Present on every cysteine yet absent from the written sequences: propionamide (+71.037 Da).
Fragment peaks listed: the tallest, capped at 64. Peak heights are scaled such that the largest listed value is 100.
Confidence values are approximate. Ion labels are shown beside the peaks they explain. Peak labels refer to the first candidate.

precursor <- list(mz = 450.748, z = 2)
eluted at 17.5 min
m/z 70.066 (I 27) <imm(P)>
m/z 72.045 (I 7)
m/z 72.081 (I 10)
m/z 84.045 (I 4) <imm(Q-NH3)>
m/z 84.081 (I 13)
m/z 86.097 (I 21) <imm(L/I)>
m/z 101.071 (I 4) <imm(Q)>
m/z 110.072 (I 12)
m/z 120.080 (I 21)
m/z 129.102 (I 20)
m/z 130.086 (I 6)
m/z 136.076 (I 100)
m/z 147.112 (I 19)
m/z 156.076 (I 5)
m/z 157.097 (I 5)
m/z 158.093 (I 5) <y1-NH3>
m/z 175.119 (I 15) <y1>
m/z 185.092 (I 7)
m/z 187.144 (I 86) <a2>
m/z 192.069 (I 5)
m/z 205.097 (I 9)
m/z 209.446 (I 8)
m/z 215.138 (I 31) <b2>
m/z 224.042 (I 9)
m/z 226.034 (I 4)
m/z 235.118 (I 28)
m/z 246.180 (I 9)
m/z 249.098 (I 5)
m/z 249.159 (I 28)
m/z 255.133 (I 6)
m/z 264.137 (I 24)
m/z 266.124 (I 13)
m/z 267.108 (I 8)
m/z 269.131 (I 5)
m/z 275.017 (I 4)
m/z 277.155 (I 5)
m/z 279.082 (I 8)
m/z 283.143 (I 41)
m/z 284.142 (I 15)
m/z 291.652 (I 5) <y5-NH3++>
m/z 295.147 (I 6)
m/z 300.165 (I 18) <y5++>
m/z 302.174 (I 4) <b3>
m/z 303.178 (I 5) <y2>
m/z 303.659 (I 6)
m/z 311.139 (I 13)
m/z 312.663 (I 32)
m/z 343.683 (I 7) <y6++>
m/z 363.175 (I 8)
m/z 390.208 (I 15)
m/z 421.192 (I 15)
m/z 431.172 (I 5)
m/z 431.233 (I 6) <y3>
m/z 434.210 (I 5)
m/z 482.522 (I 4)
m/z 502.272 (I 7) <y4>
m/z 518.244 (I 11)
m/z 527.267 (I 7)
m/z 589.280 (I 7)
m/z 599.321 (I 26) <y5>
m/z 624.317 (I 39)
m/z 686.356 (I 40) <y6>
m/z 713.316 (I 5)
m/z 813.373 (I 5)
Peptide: TLSPAQQR
Assignment confidence: confident
Other possibilities: n/a
Chemical formula: C37H65N13O13 | Calculated mass: 899.4825 Da | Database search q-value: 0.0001 | Protein match: Metalloproteinase inhibitor 1 (Timp1, P12032) | Taxon: Mus musculus

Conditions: Source species: Mus musculus. Conditions of this sample: strain: NIH-3T3; material: fibroblast cells; treatment: retroviral transduction of ARHGAP36-LAP; time: 24 hours after transduction; medium: DMEM with 10% calf serum; extract: LAP tandem affinity purification (anti-GFP and S-protein beads), on-bead digest. Protein digestion was performed with trypsin.